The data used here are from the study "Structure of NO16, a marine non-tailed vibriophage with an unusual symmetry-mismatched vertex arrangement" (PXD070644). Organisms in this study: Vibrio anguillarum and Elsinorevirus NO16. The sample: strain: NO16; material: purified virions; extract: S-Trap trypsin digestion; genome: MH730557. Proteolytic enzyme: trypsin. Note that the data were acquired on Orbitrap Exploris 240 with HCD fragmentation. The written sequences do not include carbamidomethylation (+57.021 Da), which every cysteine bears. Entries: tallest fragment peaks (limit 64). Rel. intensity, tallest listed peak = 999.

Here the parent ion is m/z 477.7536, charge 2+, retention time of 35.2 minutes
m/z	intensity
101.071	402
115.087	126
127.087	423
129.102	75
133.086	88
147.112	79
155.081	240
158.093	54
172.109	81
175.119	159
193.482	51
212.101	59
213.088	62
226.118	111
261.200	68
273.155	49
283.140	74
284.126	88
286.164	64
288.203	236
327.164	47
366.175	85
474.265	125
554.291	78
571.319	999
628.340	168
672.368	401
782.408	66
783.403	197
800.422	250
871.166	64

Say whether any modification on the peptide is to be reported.
No, nothing to report.

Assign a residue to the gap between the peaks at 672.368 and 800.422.
Measured gap 128.054 versus residue mass 128.059: a match to glutamine (Q).

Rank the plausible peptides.
GPQTPGELR - confident

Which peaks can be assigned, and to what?
175.119 (y1), 288.203 (y2), 474.265 (y4), 571.319 (y5), 286.164 (y5++), 672.368 (y6), 800.422 (y7), 155.081 (b2), 283.140 (b3), 158.093 (y1-NH3), 554.291 (y5-NH3), 782.408 (y7-H2O), 783.403 (y7-NH3), 366.175 (b4-H2O), 127.087 (a2), 226.118 (internal PQ), 284.126 (internal PGE), 327.164 (internal PQT), 101.071 (imm(Q))

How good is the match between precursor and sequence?
That is an error of -0.4 ppm, since the calculated m/z is 477.7538.

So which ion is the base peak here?
The ion y5 gives the peak at m/z 571.319; it corresponds to the last 5 residues (PGELR), charge 1+.

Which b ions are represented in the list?
b2 and b3.

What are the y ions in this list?
y1, y2, y4, y5, y6 and y7.